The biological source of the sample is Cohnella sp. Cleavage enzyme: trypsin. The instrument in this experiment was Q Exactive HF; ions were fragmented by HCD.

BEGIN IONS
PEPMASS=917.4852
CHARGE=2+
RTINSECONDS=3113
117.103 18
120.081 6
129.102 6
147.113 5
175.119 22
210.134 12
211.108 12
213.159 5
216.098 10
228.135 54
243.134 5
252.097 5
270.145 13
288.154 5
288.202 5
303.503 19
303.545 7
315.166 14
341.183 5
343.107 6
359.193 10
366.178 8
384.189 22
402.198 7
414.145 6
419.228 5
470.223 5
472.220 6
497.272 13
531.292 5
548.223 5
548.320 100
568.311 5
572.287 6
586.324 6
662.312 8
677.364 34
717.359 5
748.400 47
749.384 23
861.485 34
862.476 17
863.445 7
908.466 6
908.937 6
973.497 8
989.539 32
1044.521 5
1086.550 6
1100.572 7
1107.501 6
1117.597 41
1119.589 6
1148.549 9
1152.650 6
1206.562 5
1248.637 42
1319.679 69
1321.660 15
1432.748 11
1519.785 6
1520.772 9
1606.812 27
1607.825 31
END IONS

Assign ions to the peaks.
  175.119 y1 +R
  288.202 y2 +I
  548.320 y4 +PY
  677.364 y5 +E
  748.400 y6 +A
  861.485 y7 +I
  989.539 y8 +Q
  1117.597 y9 +Q
  1248.637 y10 +M
  1319.679 y11 +A
  1432.748 y12 +I
  1519.785 y13 +S
  1606.812 y14 +S
  228.135 b2 +VQ
  315.166 b3 +S
  402.198 b4 +S
  586.324 b6 +IA
  717.359 b7 +M
  1086.550 b10 +QQI
  531.292 y4-17
  1100.572 y9-17
  211.108 b2-17
  384.189 b4-18
  497.272 b5-18
  568.311 b6-18
  908.466 parent-18(2+)
  216.098 QS internal
  270.145 SSI-18 internal
  288.154 SSI internal
  359.193 SSIA internal
  1607.825 y14 isotope

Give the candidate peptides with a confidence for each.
{"VQSSIAMQQIAEPYIR": "99%"}

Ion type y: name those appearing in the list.
y1, y2, y4, y5, y6, y7, y8, y9, y10, y11, y12, y13 and y14.

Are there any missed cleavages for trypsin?
None present.

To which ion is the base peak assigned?
m/z 548.320 is identified as y4, representing the last 4 residues (PYIR), charge 1+.